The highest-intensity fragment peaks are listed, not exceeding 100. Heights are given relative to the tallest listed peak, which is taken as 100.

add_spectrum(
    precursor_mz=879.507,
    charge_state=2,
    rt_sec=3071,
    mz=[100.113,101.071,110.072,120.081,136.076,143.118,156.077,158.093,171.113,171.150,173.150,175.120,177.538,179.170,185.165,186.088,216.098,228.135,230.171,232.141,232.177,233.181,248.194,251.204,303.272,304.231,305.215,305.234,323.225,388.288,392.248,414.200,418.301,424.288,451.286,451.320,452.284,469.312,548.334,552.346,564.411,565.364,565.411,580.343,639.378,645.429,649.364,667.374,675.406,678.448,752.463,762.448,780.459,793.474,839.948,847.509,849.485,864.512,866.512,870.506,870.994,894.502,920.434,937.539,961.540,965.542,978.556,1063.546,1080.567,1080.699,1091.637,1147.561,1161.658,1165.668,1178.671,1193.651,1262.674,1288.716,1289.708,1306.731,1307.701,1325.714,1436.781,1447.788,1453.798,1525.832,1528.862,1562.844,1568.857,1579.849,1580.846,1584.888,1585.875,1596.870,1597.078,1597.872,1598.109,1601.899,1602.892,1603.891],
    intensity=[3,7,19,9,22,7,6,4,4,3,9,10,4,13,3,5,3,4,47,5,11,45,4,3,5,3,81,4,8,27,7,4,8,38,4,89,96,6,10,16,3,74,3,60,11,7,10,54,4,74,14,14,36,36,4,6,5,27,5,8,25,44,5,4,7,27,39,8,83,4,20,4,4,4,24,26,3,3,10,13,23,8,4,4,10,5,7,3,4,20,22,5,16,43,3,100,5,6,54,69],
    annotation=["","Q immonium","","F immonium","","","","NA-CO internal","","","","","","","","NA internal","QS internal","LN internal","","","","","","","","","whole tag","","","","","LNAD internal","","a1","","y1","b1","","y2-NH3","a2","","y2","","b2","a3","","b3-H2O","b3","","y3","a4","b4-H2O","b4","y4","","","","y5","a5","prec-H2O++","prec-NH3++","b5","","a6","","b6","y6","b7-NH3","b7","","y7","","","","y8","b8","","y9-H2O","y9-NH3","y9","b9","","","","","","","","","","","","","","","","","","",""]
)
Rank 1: [TMTpro]-FQSLNADINK[TMTpro]
Chance of being right: 99%
Alternatives: -
Modifications: a TMTpro tag on the N-terminus and a TMTpro tag on K10 | Calculated monoisotopic mass: 1756.9969 Da | Intensity explained: 61% | Bonds covered: 9 of 9 | Protein match: Leukocyte elastase inhibitor (SERPINB1, P30740) | Protein positions: 70-79 | Residues whose order the peaks leave open: none

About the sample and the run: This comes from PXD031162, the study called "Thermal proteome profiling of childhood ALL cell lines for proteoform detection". This one is from Homo sapiens. Sample details: material: cells; health: childhood B cell precursor acute lymphoblastic leukemia; extract: soluble protein after heat treatment; fraction: 55. The protease used was trypsin. Note that the data were acquired on Q Exactive HF with HCD fragmentation.